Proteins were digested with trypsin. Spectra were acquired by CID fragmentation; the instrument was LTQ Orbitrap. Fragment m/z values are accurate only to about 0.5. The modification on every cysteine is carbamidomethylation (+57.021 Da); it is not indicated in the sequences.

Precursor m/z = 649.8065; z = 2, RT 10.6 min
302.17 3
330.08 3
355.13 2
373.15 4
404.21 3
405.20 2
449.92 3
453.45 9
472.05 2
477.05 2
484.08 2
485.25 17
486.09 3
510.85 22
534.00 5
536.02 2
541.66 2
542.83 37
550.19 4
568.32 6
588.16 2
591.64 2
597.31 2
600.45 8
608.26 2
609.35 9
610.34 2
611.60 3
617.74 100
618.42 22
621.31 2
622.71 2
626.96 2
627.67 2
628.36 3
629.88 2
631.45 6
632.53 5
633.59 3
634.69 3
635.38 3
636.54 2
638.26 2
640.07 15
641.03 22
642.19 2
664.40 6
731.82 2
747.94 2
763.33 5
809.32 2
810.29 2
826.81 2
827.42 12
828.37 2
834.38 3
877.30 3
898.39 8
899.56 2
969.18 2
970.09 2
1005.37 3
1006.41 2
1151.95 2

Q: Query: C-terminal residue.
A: The residue is lysine (K).

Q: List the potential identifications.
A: VDDAAYNKQM[Oxidation]K
P(correct): 0.99

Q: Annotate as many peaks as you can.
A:
a3	302.17
b3	330.08
a4	373.15
y3-18	404.21
y7^2	449.92
b5	472.05
y8^2	485.25
y9^2	542.83
y4	550.19
y10^2	600.45
b6	635.38
precursor-18^2	641.03
y5	664.40
y6-18	809.32
y6-17	810.29
y6	827.42
y6 13C	828.37
b8	877.30
y7	898.39
y7 13C	899.56
b9	1005.37
b9 13C	1006.41

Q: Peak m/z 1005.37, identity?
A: Ion b9 is the peak at m/z 1005.37: the first 9 residues (VDDAAYNKQ), charge 1+.